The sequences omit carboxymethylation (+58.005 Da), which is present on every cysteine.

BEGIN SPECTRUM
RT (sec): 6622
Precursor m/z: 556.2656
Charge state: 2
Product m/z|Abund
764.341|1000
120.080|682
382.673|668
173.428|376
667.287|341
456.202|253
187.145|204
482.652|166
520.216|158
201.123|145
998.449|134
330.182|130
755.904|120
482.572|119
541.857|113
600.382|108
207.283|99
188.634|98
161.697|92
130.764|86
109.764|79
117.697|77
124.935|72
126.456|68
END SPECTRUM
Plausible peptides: {"LSFPFSCPR": "very strong, 99%"}
Modifications: only the fixed ones
Formula: C51H74N12O14S
Intensity explained: 65%
Bond coverage: 5 of 8
From protein: Frizzled-7 (Fzd7, Q61090)
Position in protein: 202-210
Precursor neutral mass: 1110.517 Da
Stretches of unproven order: S6-R9
Ions assigned: F immonium at 120.080 | b_2 at 201.123 | b_3-H2O at 330.182 | y_6^2 at 382.673 | y_7^2 at 456.202 | y_4 at 520.216 | y_5 at 667.287 | y_6 at 764.341 | y_8 at 998.449

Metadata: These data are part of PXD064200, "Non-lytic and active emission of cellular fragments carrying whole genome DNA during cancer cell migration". The sample under study is from Mus musculus. Proteolysis was carried out with trypsin. Which instrument? Orbitrap Fusion.